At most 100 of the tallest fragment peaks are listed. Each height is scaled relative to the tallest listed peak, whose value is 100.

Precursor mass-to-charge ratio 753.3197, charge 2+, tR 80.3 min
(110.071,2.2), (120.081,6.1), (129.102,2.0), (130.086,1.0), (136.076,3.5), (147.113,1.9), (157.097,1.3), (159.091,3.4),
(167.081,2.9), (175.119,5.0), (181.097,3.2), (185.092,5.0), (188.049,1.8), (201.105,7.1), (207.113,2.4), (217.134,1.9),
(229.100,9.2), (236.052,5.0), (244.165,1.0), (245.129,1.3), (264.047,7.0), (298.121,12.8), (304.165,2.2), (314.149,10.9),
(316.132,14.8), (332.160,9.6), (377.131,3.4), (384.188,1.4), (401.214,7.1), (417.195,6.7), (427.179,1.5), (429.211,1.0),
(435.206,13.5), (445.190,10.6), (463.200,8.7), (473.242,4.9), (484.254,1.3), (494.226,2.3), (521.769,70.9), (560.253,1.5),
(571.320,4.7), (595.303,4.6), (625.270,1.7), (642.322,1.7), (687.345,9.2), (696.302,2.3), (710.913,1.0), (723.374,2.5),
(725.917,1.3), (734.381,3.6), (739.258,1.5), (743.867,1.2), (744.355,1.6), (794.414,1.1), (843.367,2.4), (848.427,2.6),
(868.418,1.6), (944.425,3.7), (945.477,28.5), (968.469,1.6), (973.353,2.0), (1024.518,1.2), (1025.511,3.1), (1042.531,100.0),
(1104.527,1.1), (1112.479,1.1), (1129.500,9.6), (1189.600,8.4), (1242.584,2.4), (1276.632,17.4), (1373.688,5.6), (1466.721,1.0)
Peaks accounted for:
y1 +K: 147.113
y4 +SEM: 494.226
y5 +M: 625.270
y6 +A: 696.302
y7 +F: 843.367
y8 +T: 944.425
y10 +GQ: 1129.500
y11 +I: 1242.584
b2 +NC(+45.99): 264.047
b3 +I: 377.131
y1-H2O: 129.102
y1-NH3: 130.086
y10-NH3: 1112.479
a2: 236.052
imm(F): 120.081
Possible sequences: {"NC(+45.99)IGQTFAMSEMK": "good"}
Modified residues: methylthio (MMTS) blocking on C2
Error: +4.4 ppm
Cleavages seen: 8 of 12
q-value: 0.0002
Measured neutral mass: 1504.625 Da
Order taken from the database: N1-C2, G4-Q5, S10-M12
Probable co-eluting peptide: MPSFPPNYGLPER [z=2] - y1 175.119, b2 229.100, b3 316.132, y3 401.214, b4 463.200, b5 560.253, y5 571.320, y6 734.381, y7 848.427, y8 945.477, y9 1042.531, y10 1189.600, y11 1276.632, y12 1373.688

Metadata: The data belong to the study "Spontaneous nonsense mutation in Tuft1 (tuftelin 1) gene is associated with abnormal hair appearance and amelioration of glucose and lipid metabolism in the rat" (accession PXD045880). The sample comes from Rattus norvegicus. Sample conditions: strain: BXH6 recombinant inbred; material: liver; genotype: Tuft1 nonsense mutant. Protein cleavage by trypsin. Instrument = Orbitrap Exploris 480; fragmentation = HCD.